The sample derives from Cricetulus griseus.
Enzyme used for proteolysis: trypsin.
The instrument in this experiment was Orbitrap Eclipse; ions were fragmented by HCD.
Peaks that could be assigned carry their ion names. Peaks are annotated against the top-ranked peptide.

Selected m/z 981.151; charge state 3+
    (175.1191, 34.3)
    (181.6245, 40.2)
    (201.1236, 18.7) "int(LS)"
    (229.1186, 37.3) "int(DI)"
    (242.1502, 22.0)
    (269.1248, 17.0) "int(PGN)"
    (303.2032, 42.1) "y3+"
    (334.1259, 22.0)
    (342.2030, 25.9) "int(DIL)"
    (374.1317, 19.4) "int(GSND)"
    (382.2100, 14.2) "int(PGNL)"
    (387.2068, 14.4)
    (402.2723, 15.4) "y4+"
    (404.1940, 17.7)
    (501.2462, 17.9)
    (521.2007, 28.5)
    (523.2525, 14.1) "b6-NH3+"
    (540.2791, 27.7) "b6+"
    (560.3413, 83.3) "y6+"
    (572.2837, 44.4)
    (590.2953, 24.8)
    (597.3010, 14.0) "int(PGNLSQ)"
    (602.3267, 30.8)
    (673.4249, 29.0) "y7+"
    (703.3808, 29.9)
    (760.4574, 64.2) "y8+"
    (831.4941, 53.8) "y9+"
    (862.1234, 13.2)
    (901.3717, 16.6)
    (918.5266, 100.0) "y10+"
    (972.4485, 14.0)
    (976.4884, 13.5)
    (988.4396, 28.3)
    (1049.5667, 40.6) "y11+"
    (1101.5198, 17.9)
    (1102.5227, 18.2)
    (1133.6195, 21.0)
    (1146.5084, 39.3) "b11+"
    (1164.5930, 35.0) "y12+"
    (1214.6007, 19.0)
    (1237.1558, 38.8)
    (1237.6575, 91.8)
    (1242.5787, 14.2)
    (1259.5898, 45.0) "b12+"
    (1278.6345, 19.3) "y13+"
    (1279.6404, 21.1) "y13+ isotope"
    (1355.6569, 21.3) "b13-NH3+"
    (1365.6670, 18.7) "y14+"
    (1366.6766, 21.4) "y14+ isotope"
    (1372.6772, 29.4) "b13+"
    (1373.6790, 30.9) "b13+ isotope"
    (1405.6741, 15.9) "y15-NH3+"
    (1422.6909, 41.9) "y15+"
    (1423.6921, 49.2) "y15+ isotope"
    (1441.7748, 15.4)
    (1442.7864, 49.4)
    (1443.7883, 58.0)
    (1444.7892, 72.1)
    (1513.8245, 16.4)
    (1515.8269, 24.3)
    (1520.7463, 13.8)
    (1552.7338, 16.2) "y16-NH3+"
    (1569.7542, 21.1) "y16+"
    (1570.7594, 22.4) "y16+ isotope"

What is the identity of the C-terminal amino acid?
K = lysine.

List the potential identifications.
ASPGNLSQFEDILFGSNDMSASIGTVGVK
Estimated confidence: 0.99

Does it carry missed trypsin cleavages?
It has none.

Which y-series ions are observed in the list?
y3, y4, y6, y7, y8, y9, y10, y11, y12, y13, y14, y15 and y16.

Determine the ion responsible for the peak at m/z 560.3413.
The peak at m/z 560.3413 is assigned to y6+, which represents the last 6 residues (GTVGVK), charge 1+.